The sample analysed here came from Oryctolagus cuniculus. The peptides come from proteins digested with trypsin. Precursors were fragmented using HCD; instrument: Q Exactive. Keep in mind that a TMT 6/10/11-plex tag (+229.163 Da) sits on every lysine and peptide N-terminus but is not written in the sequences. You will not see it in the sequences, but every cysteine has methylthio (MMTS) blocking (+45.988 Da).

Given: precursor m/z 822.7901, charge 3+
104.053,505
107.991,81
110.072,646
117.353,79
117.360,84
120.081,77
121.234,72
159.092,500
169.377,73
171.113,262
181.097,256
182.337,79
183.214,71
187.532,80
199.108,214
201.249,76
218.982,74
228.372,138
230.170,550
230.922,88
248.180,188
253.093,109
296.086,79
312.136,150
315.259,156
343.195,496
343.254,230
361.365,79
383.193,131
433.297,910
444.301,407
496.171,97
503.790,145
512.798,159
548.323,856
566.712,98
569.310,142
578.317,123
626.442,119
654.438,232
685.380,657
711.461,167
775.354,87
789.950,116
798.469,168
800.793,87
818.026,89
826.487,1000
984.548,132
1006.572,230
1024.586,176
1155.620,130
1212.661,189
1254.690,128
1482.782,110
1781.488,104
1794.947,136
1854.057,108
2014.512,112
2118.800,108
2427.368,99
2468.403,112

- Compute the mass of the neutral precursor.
  2465.348 Da, the result of (m/z minus 1.00728) times 3.

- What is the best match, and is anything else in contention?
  {"LTPIGDPTMVVEWLHDGK": "99%"}

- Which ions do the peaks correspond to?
  y2+ +GK 433.297, y3+ +D 548.323, y4+ +H 685.380, y4++ 343.195, y5+ +L 798.469, y6+ +W 984.548, y8+ +VE 1212.661, b1+ +L 343.254, b2+ +T 444.301, b4+ +PI 654.438, b5+ +G 711.461, b6+ +D 826.487, b8+ +PT 1024.586, b9+ +M 1155.620, b10+ +V 1254.690, b8-H2O+ 1006.572, a1+ 315.259, a4+ 626.442, IG internal 171.113, TP-H2O internal 181.097, TP internal 199.108, HD internal 253.093, PIGD internal 383.193, Imm-M 104.053, Imm-H 110.072, Imm-W 159.092, whole tag 230.170

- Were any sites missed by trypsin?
  None were missed.

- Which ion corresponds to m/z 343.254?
  m/z 343.254 is labelled b1+, which refers to the first residue (L), charge 1+.